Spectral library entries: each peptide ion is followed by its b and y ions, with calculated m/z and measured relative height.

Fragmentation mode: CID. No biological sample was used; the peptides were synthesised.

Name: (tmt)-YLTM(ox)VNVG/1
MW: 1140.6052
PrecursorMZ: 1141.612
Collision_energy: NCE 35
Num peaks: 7
393.234 10 b1
506.318 20 b2
607.365 26 b3
754.401 29 b4
853.469 40 b5
967.512 51 b6
1066.580 100 b7

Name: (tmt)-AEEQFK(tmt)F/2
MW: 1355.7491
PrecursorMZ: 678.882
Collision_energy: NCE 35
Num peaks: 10
301.207 14 b1
430.250 26 b2
523.344 19 y2
559.292 29 b3
596.342 100 b6(2+)
687.351 13 b4
798.471 26 y4
834.419 14 b5
927.514 31 y5
1056.556 20 y6

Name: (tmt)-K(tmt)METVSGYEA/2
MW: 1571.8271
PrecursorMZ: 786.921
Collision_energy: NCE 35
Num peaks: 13
524.317 14 b5(2+)
567.833 19 b6(2+)
587.428 12 b1
596.344 35 b7(2+)
677.876 54 b8(2+)
718.469 2 b2
742.397 100 b9(2+)
847.511 4 b3
948.559 4 b4
1047.627 8 b5
1134.659 2 b6
1191.681 3 b7
1354.744 3 b8

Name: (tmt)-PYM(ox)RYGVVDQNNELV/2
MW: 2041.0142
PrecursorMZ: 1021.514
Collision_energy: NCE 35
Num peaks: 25
490.286 6 b2
556.792 2 b7(2+)
606.326 2 b8(2+)
637.322 2 b3
663.839 48 b9(2+)
703.357 1 y12(2+)
716.357 22 y6
727.869 7 b10(2+)
776.875 1 y13(2+)
784.890 7 b11(2+)
793.423 6 b4
831.384 2 y7
841.912 18 b12(2+)
906.433 100 b13(2+)
956.486 8 b5
962.975 92 b14(2+)
1086.543 2 y10
1112.576 9 b7
1211.644 17 b8
1249.606 1 y11
1326.671 67 b9
1405.707 5 y12
1454.730 3 b10
1552.742 1 y13
1568.773 1 b11

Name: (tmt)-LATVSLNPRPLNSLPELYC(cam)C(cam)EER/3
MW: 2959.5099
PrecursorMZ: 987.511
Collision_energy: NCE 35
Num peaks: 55
304.162 4 y2
343.254 15 b1
377.136 3 y5(2+)
414.291 11 b2
433.204 3 y3
515.339 12 b3
579.731 1 y8(2+)
591.364 15 b9(2+)
593.235 4 y4
614.407 11 b4
628.258 3 y9(2+)
639.890 3 b10(2+)
684.800 4 y10(2+)
696.432 7 b11(2+)
701.440 14 b5
728.316 5 y11(2+)
753.265 10 y5
785.337 7 y12(2+)
796.970 23 b13(2+)
814.524 14 b6
841.879 7 y13(2+)
853.512 40 b14(2+)
890.406 5 y14(2+)
902.038 10 b15(2+)
916.329 12 y6
928.567 37 b7
966.559 100 b16(2+)
968.456 48 y15(2+)
1016.983 18 y16(2+)
1023.101 19 b17(2+)
1025.619 3 b8
1029.413 23 y7
1074.004 12 y17(2+)
1104.633 22 b18(2+)
1130.546 14 y18(2+)
1158.455 7 y8
1174.062 36 y19(2+)
1181.720 4 b9
1184.648 15 b19(2+)
1223.596 27 y20(2+)
1255.508 36 y9
1264.664 11 b20(2+)
1274.120 42 y21(2+)
1278.773 4 b10
1309.639 90 y22(2+)
1329.185 25 b21(2+)
1368.592 7 y10
1391.857 5 b11
1393.706 51 b22(2+)
1455.624 5 y11
1505.900 1 b12
1569.667 4 y12
1592.932 4 b13
1706.016 5 b14
1779.804 16 y14

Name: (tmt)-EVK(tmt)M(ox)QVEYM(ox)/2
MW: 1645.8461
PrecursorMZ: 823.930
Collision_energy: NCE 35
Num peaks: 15
329.117 5 y2
359.213 7 b1
458.281 7 b2
481.791 1 b4(2+)
545.820 9 b5(2+)
557.228 2 y4
595.293 28 y7(2+)
659.876 54 b7(2+)
685.286 1 y5
741.407 100 b8(2+)
962.575 3 b4
1090.633 3 b5
1189.579 11 y7
1288.648 3 y8
1318.744 6 b7

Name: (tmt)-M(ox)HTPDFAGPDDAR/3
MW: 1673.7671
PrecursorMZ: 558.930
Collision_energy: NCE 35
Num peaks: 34
175.119 4 y1
246.156 60 y2
257.636 2 b2(2+)
287.135 4 y5(2+)
308.160 19 b3(2+)
315.646 3 y6(2+)
351.164 1 y7(2+)
356.686 4 b4(2+)
361.183 8 y3
377.206 2 b1
414.200 25 b5(2+)
424.698 2 y8(2+)
476.210 2 y4
482.212 4 y9(2+)
487.734 38 b6(2+)
514.265 37 b2
523.252 65 b7(2+)
530.738 63 y10(2+)
551.763 18 b8(2+)
573.263 22 y5
581.262 14 y11(2+)
615.312 38 b3
630.284 58 y6
657.803 8 b10(2+)
701.321 26 y7
715.316 100 b11(2+)
750.835 2 b12(2+)
827.392 2 b5
848.390 21 y8
963.417 3 y9
974.460 1 b6
1045.497 3 b7
1060.469 12 y10
1102.519 2 b8

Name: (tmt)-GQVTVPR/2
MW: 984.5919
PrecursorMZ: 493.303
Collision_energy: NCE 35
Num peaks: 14
175.119 15 y1
272.172 25 y2
286.182 2 y5(2+)
287.192 10 b1
350.211 1 y6(2+)
371.240 6 y3
415.250 34 b2
472.288 33 y4
514.319 22 b3
571.356 21 y5
615.366 58 b4
699.415 9 y6
714.435 100 b5
811.488 12 b6